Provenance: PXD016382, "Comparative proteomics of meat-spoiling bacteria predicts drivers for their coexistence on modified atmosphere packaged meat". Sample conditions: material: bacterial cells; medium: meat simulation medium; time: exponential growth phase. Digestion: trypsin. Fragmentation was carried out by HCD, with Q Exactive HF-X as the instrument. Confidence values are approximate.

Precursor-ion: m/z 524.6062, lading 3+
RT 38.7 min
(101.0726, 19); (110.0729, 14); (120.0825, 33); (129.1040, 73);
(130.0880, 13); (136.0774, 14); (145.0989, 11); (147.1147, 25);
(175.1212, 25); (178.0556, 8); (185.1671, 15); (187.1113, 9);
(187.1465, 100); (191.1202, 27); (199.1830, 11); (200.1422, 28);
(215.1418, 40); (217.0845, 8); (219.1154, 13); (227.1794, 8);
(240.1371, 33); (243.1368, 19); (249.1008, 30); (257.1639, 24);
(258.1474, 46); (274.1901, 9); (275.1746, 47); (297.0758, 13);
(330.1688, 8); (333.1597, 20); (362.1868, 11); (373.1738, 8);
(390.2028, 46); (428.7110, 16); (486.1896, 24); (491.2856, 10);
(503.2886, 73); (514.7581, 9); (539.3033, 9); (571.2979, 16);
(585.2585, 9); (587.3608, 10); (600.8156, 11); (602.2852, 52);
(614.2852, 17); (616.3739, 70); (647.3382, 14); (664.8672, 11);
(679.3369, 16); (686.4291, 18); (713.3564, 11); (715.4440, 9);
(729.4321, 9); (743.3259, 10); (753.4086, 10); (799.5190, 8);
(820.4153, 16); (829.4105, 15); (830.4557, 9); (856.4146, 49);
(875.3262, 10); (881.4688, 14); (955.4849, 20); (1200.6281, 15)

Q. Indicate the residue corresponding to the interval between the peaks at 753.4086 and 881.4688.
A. The spacing of 128.0602 matches glutamine (Q), whose residue mass is 128.0586.

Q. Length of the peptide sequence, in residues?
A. 13 residues in total.

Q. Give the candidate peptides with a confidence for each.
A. TITDLM(+15.99)QDNHIVR (prob. 99%)

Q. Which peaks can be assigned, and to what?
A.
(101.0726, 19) imm. Q; (110.0729, 14) imm. H; (120.0825, 33) ?; (129.1040, 73) ?;
(130.0880, 13) ?; (136.0774, 14) ?; (145.0989, 11) ?; (147.1147, 25) ?;
(175.1212, 25) y1; (178.0556, 8) ?; (185.1671, 15) ?; (187.1113, 9) ?;
(187.1465, 100) a2; (191.1202, 27) ?; (199.1830, 11) ?; (200.1422, 28) ?;
(215.1418, 40) b2; (217.0845, 8) ?; (219.1154, 13) ?; (227.1794, 8) ?;
(240.1371, 33) ?; (243.1368, 19) ?; (249.1008, 30) ?; (257.1639, 24) y2-NH3;
(258.1474, 46) ?; (274.1901, 9) y2; (275.1746, 47) ?; (297.0758, 13) ?;
(330.1688, 8) ?; (333.1597, 20) ?; (362.1868, 11) ?; (373.1738, 8) ?;
(390.2028, 46) ?; (428.7110, 16) ?; (486.1896, 24) ?; (491.2856, 10) ?;
(503.2886, 73) ?; (514.7581, 9) y8^2; (539.3033, 9) y9-CH4SO^2; (571.2979, 16) y9^2;
(585.2585, 9) ?; (587.3608, 10) ?; (600.8156, 11) ?; (602.2852, 52) ?;
(614.2852, 17) ?; (616.3739, 70) ?; (647.3382, 14) y11-CH4SO^2; (664.8672, 11) ?;
(679.3369, 16) y11^2; (686.4291, 18) ?; (713.3564, 11) ?; (715.4440, 9) ?;
(729.4321, 9) ?; (743.3259, 10) ?; (753.4086, 10) y6; (799.5190, 8) ?;
(820.4153, 16) ?; (829.4105, 15) ?; (830.4557, 9) ?; (856.4146, 49) ?;
(875.3262, 10) ?; (881.4688, 14) y7; (955.4849, 20) ?; (1200.6281, 15) ?
Probably mixed in: IEKPDTGDVLIDQK [z=3] - y1 147.11, b2 243.14, y2 275.17, y3 390.20, y4 503.29, y5 616.37, y6 715.44, b8 856.41, b9 955.48, y11 1200.63